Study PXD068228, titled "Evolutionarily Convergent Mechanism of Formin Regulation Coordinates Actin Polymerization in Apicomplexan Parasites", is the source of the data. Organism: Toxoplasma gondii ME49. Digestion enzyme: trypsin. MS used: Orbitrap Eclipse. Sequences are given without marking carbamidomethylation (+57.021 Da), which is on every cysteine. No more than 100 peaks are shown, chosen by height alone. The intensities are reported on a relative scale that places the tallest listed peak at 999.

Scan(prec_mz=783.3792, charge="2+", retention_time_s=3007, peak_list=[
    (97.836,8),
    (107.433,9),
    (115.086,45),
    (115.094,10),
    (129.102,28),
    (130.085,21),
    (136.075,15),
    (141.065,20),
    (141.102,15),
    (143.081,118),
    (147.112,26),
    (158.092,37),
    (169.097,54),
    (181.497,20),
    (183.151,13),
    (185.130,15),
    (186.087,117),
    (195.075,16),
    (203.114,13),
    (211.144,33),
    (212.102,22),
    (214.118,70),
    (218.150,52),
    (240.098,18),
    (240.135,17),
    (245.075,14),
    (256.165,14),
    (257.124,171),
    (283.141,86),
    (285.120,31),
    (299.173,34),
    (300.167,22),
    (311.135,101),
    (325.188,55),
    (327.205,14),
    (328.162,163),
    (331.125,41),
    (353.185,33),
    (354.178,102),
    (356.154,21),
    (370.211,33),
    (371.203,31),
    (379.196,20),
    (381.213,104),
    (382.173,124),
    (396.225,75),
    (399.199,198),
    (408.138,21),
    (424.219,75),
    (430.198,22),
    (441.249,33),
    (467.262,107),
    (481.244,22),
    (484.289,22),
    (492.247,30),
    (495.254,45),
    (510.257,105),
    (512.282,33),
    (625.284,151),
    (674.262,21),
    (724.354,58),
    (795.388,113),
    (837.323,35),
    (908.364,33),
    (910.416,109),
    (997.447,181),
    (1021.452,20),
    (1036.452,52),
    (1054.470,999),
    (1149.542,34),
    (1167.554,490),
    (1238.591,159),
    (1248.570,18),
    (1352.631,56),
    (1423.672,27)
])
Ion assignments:
- y(1) +K, 147.112
- y(2) +A, 218.150
- y(3) +Y, 381.213
- y(4) +E, 510.257
- y(5) +D, 625.284
- y(6) +V, 724.354
- y(7) +A, 795.388
- y(8) +D, 910.416
- y(9) +S, 997.447
- y(10) +G, 1054.470
- y(11) +L, 1167.554
- y(12) +A, 1238.591
- y(13) +N, 1352.631
- y(14) +A, 1423.672
- b(2) +AA, 143.081
- b(3) +A, 214.118
- b(4) +N, 328.162
- b(5) +A, 399.199
- b(6) +L, 512.282
- y(1)-H2O, 129.102
- y(1)-NH3, 130.085
- y(4)-H2O, 492.247
- y(10)-H2O, 1036.452
- y(11)-H2O, 1149.542
- b(4)-NH3, 311.135
- b(5)-NH3, 382.173
- b(6)-NH3, 495.254
- a(2), 115.086
- a(4), 300.167
- a(5), 371.203
- a(6), 484.289
- internal AN-CO, 158.092
- internal AL, 185.130
- internal AN, 186.087
- internal DE, 245.075
- internal AAN, 257.124
- internal NAL, 299.173
- internal GSDA, 331.125
- internal ANAL, 370.211
- internal DEY, 408.138
- imm Y, 136.075
Top hit: AAANALGSDAVDEYAK, 99%
Mods: none
Mass error: +4.4 ppm
Matched intensity: 79%
Bond coverage: 14 of 15
Protein match: S1/P1nuclease (TGME49_240280, A0A125YMH3)
Position in protein: 278-293
Protein's organism: Toxoplasma gondii
Neutral mass: 1564.744 Da